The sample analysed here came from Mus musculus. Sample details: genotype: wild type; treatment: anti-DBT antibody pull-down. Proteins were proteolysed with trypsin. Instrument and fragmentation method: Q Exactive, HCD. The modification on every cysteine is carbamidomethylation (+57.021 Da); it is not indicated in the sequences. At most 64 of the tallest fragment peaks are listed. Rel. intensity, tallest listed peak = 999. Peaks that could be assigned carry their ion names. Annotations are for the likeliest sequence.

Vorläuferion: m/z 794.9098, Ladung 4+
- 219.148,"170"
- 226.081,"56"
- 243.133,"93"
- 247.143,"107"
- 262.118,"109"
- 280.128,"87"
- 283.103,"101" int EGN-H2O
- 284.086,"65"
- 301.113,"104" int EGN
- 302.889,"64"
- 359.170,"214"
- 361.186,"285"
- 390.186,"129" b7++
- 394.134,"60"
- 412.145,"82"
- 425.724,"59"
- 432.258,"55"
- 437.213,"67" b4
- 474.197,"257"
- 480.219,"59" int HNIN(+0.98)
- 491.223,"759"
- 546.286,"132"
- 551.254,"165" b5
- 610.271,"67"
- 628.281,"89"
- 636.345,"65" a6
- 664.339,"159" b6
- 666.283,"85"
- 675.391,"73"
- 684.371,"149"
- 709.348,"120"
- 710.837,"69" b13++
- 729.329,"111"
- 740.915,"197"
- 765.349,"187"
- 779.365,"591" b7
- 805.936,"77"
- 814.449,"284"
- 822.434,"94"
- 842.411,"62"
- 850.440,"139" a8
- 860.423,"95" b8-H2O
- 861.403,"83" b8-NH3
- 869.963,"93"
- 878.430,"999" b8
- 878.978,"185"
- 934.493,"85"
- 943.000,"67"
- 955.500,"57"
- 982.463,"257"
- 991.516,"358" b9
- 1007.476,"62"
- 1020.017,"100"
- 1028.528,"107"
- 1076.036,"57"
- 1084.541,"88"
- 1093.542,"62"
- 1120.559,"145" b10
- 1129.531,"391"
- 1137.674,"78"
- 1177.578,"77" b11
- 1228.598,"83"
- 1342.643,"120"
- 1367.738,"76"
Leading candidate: LGEHNIN(+0.98)VLEGNEQFIDAAN(+0.98)IVKHPKFK
Certainty: toss-up, 45%
Also possible: LGEHNIN(+0.98)VLEGNEQ(+0.98)FIDAANIVKHPKFK - toss-up, 40%
Source protein: trypsin (Gm5409, Q7M754)
Protein positions: 73-100